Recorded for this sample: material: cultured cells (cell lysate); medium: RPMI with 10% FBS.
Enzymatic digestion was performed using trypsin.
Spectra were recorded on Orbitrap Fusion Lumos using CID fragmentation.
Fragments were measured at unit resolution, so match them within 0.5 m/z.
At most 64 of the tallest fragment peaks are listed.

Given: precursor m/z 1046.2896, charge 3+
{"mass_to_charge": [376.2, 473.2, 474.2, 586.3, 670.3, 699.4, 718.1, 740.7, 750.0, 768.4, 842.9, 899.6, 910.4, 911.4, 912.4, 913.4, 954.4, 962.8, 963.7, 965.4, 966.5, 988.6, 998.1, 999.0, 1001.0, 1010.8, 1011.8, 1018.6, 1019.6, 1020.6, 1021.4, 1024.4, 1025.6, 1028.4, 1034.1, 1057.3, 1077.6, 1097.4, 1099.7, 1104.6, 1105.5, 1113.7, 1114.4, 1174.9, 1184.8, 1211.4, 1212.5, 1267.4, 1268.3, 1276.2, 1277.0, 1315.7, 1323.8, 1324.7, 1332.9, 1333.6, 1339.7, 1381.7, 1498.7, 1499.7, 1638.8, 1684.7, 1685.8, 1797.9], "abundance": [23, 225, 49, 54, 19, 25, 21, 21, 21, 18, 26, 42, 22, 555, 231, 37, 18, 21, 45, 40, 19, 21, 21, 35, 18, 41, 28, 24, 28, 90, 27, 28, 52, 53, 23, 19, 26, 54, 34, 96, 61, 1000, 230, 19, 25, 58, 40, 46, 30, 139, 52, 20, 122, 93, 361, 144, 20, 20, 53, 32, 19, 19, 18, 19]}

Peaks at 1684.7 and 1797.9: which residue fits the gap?
The gap comes to 113.2. The residue that fits is leucine or isoleucine (L/I), residue mass 113.1.

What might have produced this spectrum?
ATVGILITTIASK(+229.16)GELQNWPDLLPK(+229.16) (confident)

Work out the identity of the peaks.
1113.7 -> b19(2+); 911.4 -> y6; 1332.9 -> b23(2+); 912.4 -> y6+i; 473.2 -> y2; 1276.2 -> b22(2+); 1323.8 -> b23-H2O(2+); 1104.6 -> b19-H2O(2+); 1020.6 -> b18(2+); 586.3 -> y3; 1097.4 -> y7; 1498.7 -> b13; 474.2 -> y2+i; 899.6 -> b16(2+); 965.4 -> b10-H2O; 1499.7 -> b13+i; 1077.6 -> y15(2+); 842.9 -> b15(2+); 699.4 -> y4; 1184.8 -> y17(2+); 376.2 -> y1; 750.0 -> b13(2+); 966.5 -> b10-H2O+i; 1638.8 -> y12; 1797.9 -> b16; 1684.7 -> b15; 1685.8 -> b15+i

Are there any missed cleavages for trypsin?
The enzyme failed to cut after K13, giving a count of 1.

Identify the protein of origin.
Transportin-1 (TNPO1, Q92973), residues 116 to 140.